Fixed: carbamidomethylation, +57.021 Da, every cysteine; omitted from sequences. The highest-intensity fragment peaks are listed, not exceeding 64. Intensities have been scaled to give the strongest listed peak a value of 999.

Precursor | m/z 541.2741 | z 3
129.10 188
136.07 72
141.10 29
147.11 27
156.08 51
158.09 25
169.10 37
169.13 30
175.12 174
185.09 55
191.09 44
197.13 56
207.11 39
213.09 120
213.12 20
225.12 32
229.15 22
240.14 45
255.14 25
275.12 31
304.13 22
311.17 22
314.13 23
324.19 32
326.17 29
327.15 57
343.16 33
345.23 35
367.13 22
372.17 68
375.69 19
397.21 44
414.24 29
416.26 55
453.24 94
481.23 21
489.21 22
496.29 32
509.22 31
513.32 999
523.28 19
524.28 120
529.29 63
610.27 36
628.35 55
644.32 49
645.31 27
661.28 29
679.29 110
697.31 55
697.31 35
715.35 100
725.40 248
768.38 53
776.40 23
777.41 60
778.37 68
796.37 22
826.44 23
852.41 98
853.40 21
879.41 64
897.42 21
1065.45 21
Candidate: AYHHTSVTPDPAAVR
Conf.: high, 99%
Other contenders: none in contention
PTMs: none | Theoretical neutral mass: 1620.8009 Da | Mass error: -0.2 ppm | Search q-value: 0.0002 | Species: Streptomyces rimosus | Precursor neutral mass: 1620.800 Da | Residues whose order the peaks leave open: A1-H3, A13-V14
Fragment annotation:
136.07,imm(Y)
141.10,internal-PA-28
158.09,y1-17
169.10,internal-PA
175.12,y1
185.09,internal-PD-28
207.11,a2
213.09,internal-PD
240.14,internal-PAA
275.12,internal-HH
314.13,internal-TPD
345.23,y3
372.17,b3
416.26,y4
481.23,a4
496.29,y5-17
509.22,b4
513.32,y5
610.27,b5
628.35,y6
679.29,b6-18
697.31,b6
715.35,b14-18^2+
725.40,y7
768.38,a7
778.37,b7-18
796.37,b7
826.44,y8
879.41,b8-18
897.42,b8

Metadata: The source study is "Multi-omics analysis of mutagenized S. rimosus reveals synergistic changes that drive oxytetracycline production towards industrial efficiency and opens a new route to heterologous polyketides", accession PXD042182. The sample is from Streptomyces rimosus subsp. rimosus. Glass-bead lysis in ammonium bicarbonate, trifluoroethanol, DTT/iodoacetamide, trypsin digestion, SepPak cleanup; nanoLC C18 67 min gradient on Q Exactive Plus, data-dependent top 10 HCD; MaxQuant label-free quantification. Sample conditions: material: cells. Protease for the digest: trypsin. Peaks come from MaxQuant's processed lists, in which most multiply charged fragments are given as 1+.